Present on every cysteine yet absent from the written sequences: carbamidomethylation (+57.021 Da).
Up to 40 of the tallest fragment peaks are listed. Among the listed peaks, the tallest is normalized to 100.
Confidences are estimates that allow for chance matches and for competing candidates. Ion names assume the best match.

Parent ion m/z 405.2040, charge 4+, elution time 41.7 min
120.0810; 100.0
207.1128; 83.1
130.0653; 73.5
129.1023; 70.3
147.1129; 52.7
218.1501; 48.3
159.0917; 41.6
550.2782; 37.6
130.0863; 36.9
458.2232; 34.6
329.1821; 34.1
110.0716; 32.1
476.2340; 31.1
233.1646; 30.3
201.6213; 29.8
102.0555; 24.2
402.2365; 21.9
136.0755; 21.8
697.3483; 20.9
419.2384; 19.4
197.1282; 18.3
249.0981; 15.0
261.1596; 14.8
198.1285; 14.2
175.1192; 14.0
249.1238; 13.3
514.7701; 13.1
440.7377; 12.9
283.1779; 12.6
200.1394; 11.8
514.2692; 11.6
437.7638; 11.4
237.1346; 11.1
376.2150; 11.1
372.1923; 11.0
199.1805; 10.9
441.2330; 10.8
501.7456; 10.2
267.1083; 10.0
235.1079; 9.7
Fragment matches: [(147.1129, "y1"), (218.1501, "y2"), (476.2340, "y4"), (235.1079, "b2"), (129.1023, "y1-18"), (130.0863, "y1-17"), (200.1394, "y2-18"), (329.1821, "y3-18"), (458.2232, "y4-18"), (207.1128, "a2"), (237.1346, "int HV"), (249.0981, "int EH-18"), (267.1083, "int EH"), (102.0555, "Imm-E"), (110.0716, "Imm-H"), (120.0810, "Imm-F"), (159.0917, "Imm-W")]
First choice: SFEHVKDWLEEAK [highly likely, 90%]
Calculated mass: 1616.7835 Da | Backbone bonds with an ion: 4 of 12 | Species: Homo sapiens | Order not shown by the fragments: S1-F2, E3-L9

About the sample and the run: The sample comes from Homo sapiens. Sample conditions: strain: HEK293T; medium: DMEM with 10% fetal calf serum and 2 mM glutamine; method: Q Exactive, HCD, label-free. Digestion: trypsin. Frag. method: HCD.